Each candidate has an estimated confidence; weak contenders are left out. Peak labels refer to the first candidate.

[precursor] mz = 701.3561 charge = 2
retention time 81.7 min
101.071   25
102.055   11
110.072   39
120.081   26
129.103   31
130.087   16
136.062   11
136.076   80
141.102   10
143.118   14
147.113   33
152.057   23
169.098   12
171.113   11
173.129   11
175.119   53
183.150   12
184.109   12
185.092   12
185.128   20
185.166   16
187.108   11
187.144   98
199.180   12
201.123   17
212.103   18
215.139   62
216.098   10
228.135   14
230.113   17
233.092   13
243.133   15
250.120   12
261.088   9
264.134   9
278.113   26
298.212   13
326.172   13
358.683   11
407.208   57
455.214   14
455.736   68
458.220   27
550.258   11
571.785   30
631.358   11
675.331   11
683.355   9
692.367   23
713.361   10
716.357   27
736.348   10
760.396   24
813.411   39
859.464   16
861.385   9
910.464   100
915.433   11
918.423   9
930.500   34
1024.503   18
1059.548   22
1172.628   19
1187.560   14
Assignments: 102.055 immonium E, 136.076 immonium Y, 173.129 internal-LS-CO, 175.119 y1, 184.109 internal-NP-CO, 187.144 a2, 201.123 internal-LS, 212.103 internal-NP, 215.139 b2, 243.133 internal-EL, 250.120 internal-YN-CO, 278.113 internal-YN, 358.683 y6²⁺, 407.208 y7²⁺, 455.736 y8²⁺, 716.357 y6, 813.411 y7, 910.464 y8, 1024.503 y9, 1187.560 y10
Peptide call: TIYNPPPELSDR, confident, 99%
PTMs: none; Backbone bonds with an ion: 6 of 11; Protein's organism: Caenorhabditis elegans; Neutral mass: 1400.698 Da; Order not shown by the fragments: T1-I2, P7-D11
Further peaks fit a co-eluting peptide: QTLEAVEQAGSLR [z=2] - 230.113 b2, 631.358 y6, 760.396 y7, 859.464 y8, 930.500 y9, 1059.548 y10, 1172.628 y11

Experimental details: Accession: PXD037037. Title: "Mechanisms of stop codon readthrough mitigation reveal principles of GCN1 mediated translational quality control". Species listed for the study: Caenorhabditis elegans and Homo sapiens. Protein cleavage by trypsin. Peptides were fragmented with HCD and the spectra were recorded on Q Exactive HF.